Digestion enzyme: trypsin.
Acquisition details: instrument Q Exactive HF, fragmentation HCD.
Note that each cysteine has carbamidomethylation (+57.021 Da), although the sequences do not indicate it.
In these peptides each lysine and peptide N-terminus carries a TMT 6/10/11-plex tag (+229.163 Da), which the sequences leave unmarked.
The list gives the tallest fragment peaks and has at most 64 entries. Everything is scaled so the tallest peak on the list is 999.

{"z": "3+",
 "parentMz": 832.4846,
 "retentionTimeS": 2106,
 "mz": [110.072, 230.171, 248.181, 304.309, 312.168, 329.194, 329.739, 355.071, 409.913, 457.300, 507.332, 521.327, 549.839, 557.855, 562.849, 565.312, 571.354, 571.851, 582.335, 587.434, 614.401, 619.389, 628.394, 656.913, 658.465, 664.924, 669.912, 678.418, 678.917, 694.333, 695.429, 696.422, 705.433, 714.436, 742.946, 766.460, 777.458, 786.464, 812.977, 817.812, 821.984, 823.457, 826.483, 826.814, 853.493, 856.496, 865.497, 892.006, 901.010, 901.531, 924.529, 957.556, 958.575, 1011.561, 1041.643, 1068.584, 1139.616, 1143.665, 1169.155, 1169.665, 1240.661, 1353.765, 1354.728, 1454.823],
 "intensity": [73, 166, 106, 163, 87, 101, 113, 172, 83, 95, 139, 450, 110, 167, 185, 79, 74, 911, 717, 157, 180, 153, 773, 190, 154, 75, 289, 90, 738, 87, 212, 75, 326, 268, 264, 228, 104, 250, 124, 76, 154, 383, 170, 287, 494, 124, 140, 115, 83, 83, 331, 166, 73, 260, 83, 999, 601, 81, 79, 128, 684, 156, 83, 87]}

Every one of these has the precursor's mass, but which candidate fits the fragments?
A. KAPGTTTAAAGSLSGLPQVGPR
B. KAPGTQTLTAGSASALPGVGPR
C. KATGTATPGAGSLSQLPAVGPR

Answer B: KAPGTQTLTAGSASALPGVGPR. In terms of matched b and y ions, the counts are 7 for A, 27 for B and 6 for C.

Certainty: 0.99
Assigned peaks:
- y12, 1068.584
- b7 2+, 571.851
- b8 2+, 628.394
- b9 2+, 678.917
- y6, 582.335
- y14, 1240.661
- y13, 1139.616
- y9, 853.493
- b6 2+, 521.327
- y10, 924.529
- b10-H2O 2+, 705.433
- b9-H2O 2+, 669.912
- precursor-NH3 3+, 826.814
- b10 2+, 714.436
- b11 2+, 742.946
- y11, 1011.561
- b12 2+, 786.464
- y8, 766.460
- y7, 695.429
- b7-H2O 2+, 562.849
- precursor-H2O 3+, 826.483
- tag ion, 230.171
- b16 2+, 957.556
- b1, 587.434
- y15, 1353.765
- b13 2+, 821.984
- b2, 658.465
- b8-H2O 2+, 619.389
- b14 2+, 865.497
- b13-H2O 2+, 812.977
- b14-H2O 2+, 856.496
- b15-H2O 2+, 892.006
- b2 2+, 329.739
- b12-H2O 2+, 777.458
- y3, 329.194
- b5 2+, 457.300
- y3-NH3, 312.168
- b6, 1041.643
- b15 2+, 901.010
- y6-NH3, 565.312